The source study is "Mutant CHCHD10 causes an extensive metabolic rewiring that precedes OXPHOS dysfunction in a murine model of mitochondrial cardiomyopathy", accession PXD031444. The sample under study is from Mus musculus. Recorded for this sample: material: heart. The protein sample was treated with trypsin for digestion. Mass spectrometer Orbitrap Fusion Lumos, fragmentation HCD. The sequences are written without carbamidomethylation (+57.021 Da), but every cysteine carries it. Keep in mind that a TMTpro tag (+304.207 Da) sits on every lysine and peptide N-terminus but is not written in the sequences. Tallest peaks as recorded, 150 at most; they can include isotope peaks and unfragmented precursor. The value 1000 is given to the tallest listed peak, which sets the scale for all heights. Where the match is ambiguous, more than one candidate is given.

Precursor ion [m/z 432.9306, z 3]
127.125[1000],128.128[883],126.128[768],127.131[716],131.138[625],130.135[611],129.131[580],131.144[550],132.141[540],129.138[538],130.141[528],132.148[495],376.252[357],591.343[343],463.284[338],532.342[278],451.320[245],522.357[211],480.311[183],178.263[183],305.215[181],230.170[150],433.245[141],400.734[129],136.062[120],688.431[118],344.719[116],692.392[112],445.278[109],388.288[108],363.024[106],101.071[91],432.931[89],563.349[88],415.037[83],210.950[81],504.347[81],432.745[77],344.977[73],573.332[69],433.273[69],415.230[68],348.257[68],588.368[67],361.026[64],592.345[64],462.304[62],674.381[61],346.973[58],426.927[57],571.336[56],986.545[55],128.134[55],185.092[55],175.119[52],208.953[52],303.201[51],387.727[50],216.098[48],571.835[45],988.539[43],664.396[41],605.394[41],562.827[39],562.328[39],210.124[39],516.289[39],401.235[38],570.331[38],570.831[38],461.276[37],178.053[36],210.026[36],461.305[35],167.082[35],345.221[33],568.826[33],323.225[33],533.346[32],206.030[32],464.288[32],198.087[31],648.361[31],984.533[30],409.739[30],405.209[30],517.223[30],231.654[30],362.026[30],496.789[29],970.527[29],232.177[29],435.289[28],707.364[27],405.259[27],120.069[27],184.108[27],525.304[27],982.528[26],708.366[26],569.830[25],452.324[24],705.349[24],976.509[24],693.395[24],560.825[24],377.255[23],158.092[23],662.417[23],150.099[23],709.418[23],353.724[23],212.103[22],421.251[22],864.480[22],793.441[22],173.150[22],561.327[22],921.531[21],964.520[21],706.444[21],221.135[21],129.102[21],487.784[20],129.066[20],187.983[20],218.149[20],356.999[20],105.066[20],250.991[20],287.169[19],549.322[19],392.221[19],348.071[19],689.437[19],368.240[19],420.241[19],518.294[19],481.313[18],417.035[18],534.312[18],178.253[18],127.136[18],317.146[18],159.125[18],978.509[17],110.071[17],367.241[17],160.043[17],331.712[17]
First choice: ANTPSAK [moderate]
Neutral mass: 1295.770 Da
Ions assigned: 126.128 is reporter; 127.125 is reporter; 127.131 is reporter; 127.136 is reporter; 128.128 is reporter; 128.134 is reporter; 129.131 is reporter; 129.138 is reporter; 130.135 is reporter; 130.141 is reporter; 131.138 is reporter; 131.144 is reporter; 132.141 is reporter; 132.148 is reporter; 305.215 is whole tag; 344.719 is y4-H2O++; 345.221 is y4-H2O++ iso1; 348.257 is a1; 353.724 is y4++; 376.252 is b1; 377.255 is b1 iso1; 426.927 is precursor-H2O+++; 432.931 is precursor+++; 451.320 is y1; 452.324 is y1 iso1; 461.276 is y6++; 462.304 is a2; 504.347 is y2-H2O; 522.357 is y2; 563.349 is a3; 573.332 is b3-H2O; 591.343 is b3; 592.345 is b3 iso1; 688.431 is y4-H2O; 689.437 is y4-H2O iso1; 706.444 is y4; 921.531 is y6